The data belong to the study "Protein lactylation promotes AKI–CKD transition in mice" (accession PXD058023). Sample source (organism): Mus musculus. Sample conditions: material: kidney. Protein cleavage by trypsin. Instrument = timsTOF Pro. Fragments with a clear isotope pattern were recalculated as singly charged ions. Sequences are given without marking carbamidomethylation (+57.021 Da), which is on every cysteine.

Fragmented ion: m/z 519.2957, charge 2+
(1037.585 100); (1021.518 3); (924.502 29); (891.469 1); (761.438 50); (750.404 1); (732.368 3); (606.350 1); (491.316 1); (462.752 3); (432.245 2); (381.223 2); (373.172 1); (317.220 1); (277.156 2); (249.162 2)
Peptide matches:
1) YLTEK[+86.0368]AVK, probability 25%
2) IYCLLSLR, probability 15%
3) LYTEK[+86.0368]AVK, probability 5%
Peak annotations, taking the likeliest candidate: y3 at 317.220; y6 at 761.438; y6++ at 381.223; b2 at 277.156; b7 at 891.469; a2 at 249.162; prec at 1037.585